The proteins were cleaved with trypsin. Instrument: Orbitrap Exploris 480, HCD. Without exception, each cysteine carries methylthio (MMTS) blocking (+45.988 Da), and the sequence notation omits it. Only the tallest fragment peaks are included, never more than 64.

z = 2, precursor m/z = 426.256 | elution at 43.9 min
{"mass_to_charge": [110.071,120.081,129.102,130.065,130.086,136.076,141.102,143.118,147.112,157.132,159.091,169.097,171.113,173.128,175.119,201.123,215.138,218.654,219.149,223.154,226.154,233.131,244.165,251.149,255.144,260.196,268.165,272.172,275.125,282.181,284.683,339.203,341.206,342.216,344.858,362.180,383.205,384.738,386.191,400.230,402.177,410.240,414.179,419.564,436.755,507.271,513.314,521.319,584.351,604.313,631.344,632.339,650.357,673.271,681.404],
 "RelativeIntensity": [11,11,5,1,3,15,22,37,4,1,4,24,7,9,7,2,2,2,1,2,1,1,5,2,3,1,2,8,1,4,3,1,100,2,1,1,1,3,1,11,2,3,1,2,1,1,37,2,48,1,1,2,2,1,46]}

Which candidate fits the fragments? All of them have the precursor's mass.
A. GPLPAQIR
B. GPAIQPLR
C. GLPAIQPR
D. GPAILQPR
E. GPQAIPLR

Choose C, GLPAIQPR. The matched b and y ions number 3 for A, 3 for B, 10 for C, 5 for D and 1 for E.

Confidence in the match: 0.90
Matched peaks: internal-PA-CO = 141.102 | a2 = 143.118 | internal-PA = 169.097 | b2 = 171.113 | y1 = 175.119 | y2-NH3 = 255.144 | b3 = 268.165 | y2 = 272.172 | internal-LPA = 282.181 | b4 = 339.203 | y6++ = 341.206 | y3-NH3 = 383.205 | y3 = 400.230 | internal-PAIQ = 410.240 | y4 = 513.314 | y5 = 584.351 | y6 = 681.404